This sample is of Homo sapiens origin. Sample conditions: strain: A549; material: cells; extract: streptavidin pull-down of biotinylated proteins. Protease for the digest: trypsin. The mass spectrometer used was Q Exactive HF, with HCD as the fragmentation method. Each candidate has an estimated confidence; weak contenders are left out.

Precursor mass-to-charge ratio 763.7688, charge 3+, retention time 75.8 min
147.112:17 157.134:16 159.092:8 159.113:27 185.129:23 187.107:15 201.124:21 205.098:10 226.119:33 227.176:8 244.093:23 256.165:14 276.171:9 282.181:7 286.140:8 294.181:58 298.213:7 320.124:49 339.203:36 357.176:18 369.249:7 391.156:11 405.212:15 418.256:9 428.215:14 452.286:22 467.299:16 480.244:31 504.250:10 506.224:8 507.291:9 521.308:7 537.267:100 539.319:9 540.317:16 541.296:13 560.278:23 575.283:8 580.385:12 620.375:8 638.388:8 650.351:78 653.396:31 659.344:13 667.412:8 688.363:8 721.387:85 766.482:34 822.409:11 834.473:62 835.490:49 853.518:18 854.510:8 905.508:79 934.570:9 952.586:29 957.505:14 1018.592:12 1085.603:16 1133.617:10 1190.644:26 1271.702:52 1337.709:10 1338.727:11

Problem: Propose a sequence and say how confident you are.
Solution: SVKPQILSVFGDIALAIGGEFK 0.99

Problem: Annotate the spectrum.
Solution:
147.11: y1
294.18: y2
480.24: y4
537.27: y5
650.35: y6
721.39: y7
834.47: y8
905.51: y9
1018.59: y10
1133.62: y11
1190.64: y12
1337.71: y13
187.11: b2
540.32: b5
653.40: b6
766.48: b7
853.52: b8
952.59: b9
1271.70: b12
276.17: y2-H2O
405.21: y3-H2O
418.26: b8-H2O++
934.57: b9-H2O
159.11: a2
157.13: int(IA-CO)
185.13: int(IA)
201.12: int(LS)
205.10: int(FG)
226.12: int(PQ)
227.18: int(IL)
244.09: int(GGE)
256.17: int(ALA)
286.14: int(GDI)
298.21: int(IAL)
320.12: int(FGD)
339.20: int(PQI)
357.18: int(GDIA)
369.25: int(IALA)
452.29: int(PQIL)
467.30: int(KPQI)
539.32: int(PQILS)
638.39: int(PQILSV)